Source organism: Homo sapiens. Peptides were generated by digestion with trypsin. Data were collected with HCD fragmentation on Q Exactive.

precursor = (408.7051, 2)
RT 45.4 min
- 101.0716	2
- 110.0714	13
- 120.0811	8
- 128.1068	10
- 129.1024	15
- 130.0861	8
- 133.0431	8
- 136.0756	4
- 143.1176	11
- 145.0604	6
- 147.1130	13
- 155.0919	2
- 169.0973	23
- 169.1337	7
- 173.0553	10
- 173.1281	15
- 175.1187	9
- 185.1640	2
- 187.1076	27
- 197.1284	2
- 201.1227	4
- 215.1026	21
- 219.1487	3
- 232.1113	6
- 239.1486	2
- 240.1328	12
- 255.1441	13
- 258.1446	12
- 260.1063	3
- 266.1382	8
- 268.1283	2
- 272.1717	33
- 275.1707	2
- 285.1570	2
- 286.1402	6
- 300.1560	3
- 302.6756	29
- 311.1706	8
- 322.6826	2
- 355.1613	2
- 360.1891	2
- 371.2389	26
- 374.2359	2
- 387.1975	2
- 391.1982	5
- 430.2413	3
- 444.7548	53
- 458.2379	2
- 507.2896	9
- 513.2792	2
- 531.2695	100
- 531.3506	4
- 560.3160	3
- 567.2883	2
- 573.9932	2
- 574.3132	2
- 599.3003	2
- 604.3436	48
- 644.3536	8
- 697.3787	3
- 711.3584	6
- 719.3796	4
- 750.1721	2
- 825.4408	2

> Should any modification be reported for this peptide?
Yes, as follows: carbamidomethylation on C4.

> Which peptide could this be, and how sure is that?
DGLC(cam)VPR
Certainty: good

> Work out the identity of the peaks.
- imm C(cam), 133.0431
- a2, 145.0604
- b2, 173.0553
- y1, 175.1187
- y2-NH3, 255.1441
- a3, 258.1446
- y4++, 266.1382
- b3-H2O, 268.1283
- y2, 272.1717
- b3, 286.1402
- y5++, 322.6826
- y3, 371.2389
- y4, 531.2695
- y5, 644.3536